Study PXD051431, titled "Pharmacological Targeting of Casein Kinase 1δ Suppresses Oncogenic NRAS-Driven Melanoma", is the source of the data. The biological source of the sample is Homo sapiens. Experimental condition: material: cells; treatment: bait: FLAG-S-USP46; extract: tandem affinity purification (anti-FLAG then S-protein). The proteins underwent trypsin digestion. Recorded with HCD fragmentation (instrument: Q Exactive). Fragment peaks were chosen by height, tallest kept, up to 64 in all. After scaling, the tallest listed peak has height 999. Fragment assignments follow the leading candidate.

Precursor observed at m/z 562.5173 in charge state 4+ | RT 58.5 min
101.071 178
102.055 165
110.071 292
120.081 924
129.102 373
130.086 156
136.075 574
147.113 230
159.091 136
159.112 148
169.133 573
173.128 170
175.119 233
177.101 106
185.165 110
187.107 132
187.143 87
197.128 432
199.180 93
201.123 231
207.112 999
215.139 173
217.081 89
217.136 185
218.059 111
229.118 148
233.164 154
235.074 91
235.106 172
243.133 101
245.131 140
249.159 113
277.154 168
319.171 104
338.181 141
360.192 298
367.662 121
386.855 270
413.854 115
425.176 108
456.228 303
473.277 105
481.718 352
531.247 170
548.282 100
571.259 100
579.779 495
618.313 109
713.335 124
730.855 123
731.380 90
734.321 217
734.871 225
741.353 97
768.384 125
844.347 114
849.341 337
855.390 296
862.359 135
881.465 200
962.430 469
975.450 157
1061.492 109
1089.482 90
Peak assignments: [(175.119, "y1"), (319.171, "y3"), (456.228, "y4"), (571.259, "y5"), (734.321, "y6"), (367.662, "y6^2"), (849.341, "y7"), (425.176, "y7^2"), (962.430, "y8"), (481.718, "y8^2"), (1061.492, "y9"), (531.247, "y9^2"), (579.779, "y10^2"), (386.855, "y10^3"), (235.106, "b2"), (862.359, "b8"), (975.450, "b9"), (1089.482, "b10"), (844.347, "b8-H2O"), (207.112, "a2"), (169.133, "PV-CO internal"), (173.128, "SL-CO internal"), (197.128, "PV internal"), (201.123, "SL internal"), (229.118, "LD internal"), (110.071, "immonium H"), (120.081, "immonium F"), (136.075, "immonium Y")]
Peptide candidates:
#1 SFDDRGPSLNPVLDYDHGSR	99%
Monoisotopic mass: 2246.0352 Da
Intensity explained: 61%
Bond coverage: 12 of 19
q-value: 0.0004
Termini: one end was not made by the enzyme
Order taken from the database: S1-F2, D3-S8, G18-S19